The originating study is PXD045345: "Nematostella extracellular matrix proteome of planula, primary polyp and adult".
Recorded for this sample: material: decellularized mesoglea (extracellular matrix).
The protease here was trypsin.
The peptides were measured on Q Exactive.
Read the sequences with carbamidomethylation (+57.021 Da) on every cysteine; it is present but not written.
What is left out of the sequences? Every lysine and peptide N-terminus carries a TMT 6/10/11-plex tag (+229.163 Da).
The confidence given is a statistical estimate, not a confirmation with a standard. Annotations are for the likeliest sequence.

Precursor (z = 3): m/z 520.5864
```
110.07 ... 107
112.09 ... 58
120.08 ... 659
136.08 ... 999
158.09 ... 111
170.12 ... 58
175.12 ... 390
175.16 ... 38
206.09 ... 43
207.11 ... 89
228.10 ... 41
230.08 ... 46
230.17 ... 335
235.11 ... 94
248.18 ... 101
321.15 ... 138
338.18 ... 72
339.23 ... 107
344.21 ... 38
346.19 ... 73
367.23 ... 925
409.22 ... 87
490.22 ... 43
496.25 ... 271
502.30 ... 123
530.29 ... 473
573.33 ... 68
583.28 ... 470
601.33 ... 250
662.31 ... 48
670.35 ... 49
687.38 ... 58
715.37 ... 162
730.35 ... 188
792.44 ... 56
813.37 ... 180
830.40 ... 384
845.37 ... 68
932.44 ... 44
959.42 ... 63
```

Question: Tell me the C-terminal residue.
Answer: The residue is arginine (R).

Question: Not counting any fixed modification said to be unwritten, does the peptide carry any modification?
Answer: No modifications to list.

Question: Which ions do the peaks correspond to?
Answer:
175.12  y1+ +R
338.18  y2+ +Y
409.22  y3+ +A
496.25  y4+ +S
583.28  y5+ +S
730.35  y6+ +F
845.37  y7+ +D
959.42  y8+ +N
367.23  b1+ +H
530.29  b2+ +Y
601.33  b3+ +A
715.37  b4+ +N
830.40  b5+ +D
158.09  y1-NH3+
321.15  y2-NH3+
813.37  b5-NH3+
339.23  a1+
502.30  a2+
573.33  a3+
687.38  a4+
207.11  int YA-CO
230.08  int ND
235.11  int YA
110.07  immonium H
112.09  immonium R-NH3
120.08  immonium F
136.08  immonium Y
230.17  intact tag

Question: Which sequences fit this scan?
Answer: HYANDFSSAYR
Probability correct: 99%

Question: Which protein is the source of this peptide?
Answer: Amine oxidase (NEMVEDRAFT_v1g230529, A7SMM6), residues 405 to 415; the same sequence is also encoded elsewhere (other genes: 1).

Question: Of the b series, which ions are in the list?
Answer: b1, b2, b3, b4 and b5.

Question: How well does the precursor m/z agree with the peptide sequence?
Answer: The calculated m/z equals 520.5862; accordingly, the error equals +0.4 ppm.

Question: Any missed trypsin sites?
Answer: No, none.